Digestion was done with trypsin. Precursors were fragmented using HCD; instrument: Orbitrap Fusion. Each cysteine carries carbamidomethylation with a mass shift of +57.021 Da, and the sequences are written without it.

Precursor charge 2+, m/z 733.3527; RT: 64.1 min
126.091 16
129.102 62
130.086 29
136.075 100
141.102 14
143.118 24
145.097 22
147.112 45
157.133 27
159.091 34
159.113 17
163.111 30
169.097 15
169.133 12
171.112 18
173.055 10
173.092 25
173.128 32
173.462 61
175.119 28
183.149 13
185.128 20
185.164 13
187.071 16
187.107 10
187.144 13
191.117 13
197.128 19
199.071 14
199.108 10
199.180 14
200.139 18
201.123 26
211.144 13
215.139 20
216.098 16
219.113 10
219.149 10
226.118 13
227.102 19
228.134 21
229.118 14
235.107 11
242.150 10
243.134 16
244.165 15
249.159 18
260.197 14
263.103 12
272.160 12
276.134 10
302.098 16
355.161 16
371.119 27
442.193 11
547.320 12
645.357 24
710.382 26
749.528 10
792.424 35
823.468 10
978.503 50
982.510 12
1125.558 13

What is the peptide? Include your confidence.
DGESVWFGNDVLK
How sure: 99%
Alternative assignments: none

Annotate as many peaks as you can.
y(1)-H2O 129.102, y(1)-NH3 130.086, y(1) 147.112, imm. W 159.091, b(2) 173.055, y(2) 260.197, b(3) 302.098, b(4)-H2O 371.119, y(6) 645.357, y(7) 792.424, y(8) 978.503

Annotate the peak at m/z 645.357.
The annotation at m/z 645.357 is y(6), which stands for the last 6 residues (GNDVLK), charge 1+.

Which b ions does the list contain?
b2 and b3.

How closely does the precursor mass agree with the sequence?
The error is +1.6 ppm, given a calculated m/z of 733.3515.